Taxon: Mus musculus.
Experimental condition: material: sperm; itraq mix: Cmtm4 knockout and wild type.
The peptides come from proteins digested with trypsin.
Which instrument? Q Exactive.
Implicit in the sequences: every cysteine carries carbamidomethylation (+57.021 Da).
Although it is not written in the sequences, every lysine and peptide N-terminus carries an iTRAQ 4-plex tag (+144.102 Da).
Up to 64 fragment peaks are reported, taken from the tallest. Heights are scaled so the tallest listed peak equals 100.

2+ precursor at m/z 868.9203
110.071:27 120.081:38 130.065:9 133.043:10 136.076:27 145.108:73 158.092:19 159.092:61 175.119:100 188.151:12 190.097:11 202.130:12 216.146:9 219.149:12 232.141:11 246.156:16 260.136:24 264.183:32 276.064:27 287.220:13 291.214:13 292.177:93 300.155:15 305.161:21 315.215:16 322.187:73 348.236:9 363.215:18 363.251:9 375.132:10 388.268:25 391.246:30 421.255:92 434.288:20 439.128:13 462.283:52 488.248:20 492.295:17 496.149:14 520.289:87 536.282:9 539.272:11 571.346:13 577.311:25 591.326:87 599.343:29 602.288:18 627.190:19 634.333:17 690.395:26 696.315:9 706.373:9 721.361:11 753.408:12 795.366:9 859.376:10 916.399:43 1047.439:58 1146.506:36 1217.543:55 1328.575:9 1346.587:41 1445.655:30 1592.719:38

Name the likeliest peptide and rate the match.
FVEAVMGYCDVFR - high

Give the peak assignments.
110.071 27 unassigned
120.081 38 immonium F
130.065 9 unassigned
133.043 10 immonium C(cam)
136.076 27 immonium Y
145.108 73 cleaved tag
158.092 19 y1-NH3+
159.092 61 unassigned
175.119 100 y1+
188.151 12 unassigned
190.097 11 unassigned
202.130 12 unassigned
216.146 9 unassigned
219.149 12 unassigned
232.141 11 unassigned
246.156 16 unassigned
260.136 24 unassigned
264.183 32 a1+
276.064 27 internal CD
287.220 13 unassigned
291.214 13 unassigned
292.177 93 b1+
300.155 15 internal VEA
305.161 21 y2-NH3+
315.215 16 unassigned
322.187 73 y2+
348.236 9 unassigned
363.215 18 unassigned
363.251 9 a2+
375.132 10 internal CDV
388.268 25 unassigned
391.246 30 b2+
421.255 92 y3+
434.288 20 unassigned
439.128 13 internal YCD
462.283 52 unassigned
488.248 20 unassigned
492.295 17 a3+
496.149 14 internal GYCD
520.289 87 b3+
536.282 9 y4+
539.272 11 unassigned
571.346 13 unassigned
577.311 25 unassigned
591.326 87 b4+
599.343 29 unassigned
602.288 18 unassigned
627.190 19 unassigned
634.333 17 unassigned
690.395 26 b5+
696.315 9 y5+
706.373 9 unassigned
721.361 11 unassigned
753.408 12 unassigned
795.366 9 unassigned
859.376 10 y6+
916.399 43 y7+
1047.439 58 y8+
1146.506 36 y9+
1217.543 55 y10+
1328.575 9 y11-H2O+
1346.587 41 y11+
1445.655 30 y12+
1592.719 38 unassigned

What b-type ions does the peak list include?
b1, b2, b3, b4 and b5.

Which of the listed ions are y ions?
y1, y2, y3, y4, y5, y6, y7, y8, y9, y10, y11 and y12.

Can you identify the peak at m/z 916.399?
You are looking at y7+ at m/z 916.399, which corresponds to the last 7 residues (GYCDVFR), charge 1+.